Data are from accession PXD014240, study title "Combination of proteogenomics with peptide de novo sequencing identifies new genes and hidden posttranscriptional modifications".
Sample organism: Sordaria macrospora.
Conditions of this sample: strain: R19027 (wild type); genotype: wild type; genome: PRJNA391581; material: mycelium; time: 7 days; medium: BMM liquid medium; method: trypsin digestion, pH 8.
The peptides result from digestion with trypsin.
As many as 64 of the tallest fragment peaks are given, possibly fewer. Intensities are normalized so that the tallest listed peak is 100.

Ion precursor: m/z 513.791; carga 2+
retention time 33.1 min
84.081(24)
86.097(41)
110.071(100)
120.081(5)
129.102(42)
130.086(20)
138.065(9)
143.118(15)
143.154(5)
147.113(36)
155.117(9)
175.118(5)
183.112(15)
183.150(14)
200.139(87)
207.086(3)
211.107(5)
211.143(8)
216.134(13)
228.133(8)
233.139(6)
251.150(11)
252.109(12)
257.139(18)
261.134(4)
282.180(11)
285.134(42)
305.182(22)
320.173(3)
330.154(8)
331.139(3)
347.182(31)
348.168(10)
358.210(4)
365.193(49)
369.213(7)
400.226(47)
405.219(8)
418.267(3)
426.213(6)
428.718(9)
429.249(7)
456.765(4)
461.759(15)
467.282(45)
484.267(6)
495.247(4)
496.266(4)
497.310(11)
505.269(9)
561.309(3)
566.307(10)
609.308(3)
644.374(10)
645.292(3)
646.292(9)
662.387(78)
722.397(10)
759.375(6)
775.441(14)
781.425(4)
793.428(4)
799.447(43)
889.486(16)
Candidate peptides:
1. NLHFPLASK | very high, 99%
Explained intensity: 77%; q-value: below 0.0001; From protein: Inosine-5'-monophosphate dehydrogenase (SMACR_02848, A0A8S8ZTT4); Position in protein: 238-246; Precursor neutral mass: 1025.567 Da
Labelled peaks:
- 84.081: imm K-NH3
- 86.097: imm L/I
- 110.071: imm H
- 120.081: imm F
- 129.102: y1-H2O
- 130.086: y1-NH3
- 147.113: y1
- 183.150: internal PL-CO
- 200.139: a2
- 211.107: b2-NH3
- 211.143: internal PL
- 216.134: y2-H2O
- 228.133: b2
- 251.150: internal LH
- 257.139: internal HF-CO
- 282.180: internal PLA
- 285.134: internal HF
- 305.182: y3
- 347.182: b3-H2O
- 348.168: b3-NH3
- 358.210: internal FPL
- 365.193: b3
- 369.213: internal PLAS
- 400.226: y7++
- 418.267: y4
- 429.249: internal FPLA
- 456.765: y8++
- 497.310: y5-H2O
- 505.269: prec-NH3++
- 609.308: b5
- 644.374: y6-H2O
- 662.387: y6
- 722.397: b6
- 781.425: y7-H2O
- 793.428: b7
- 799.447: y7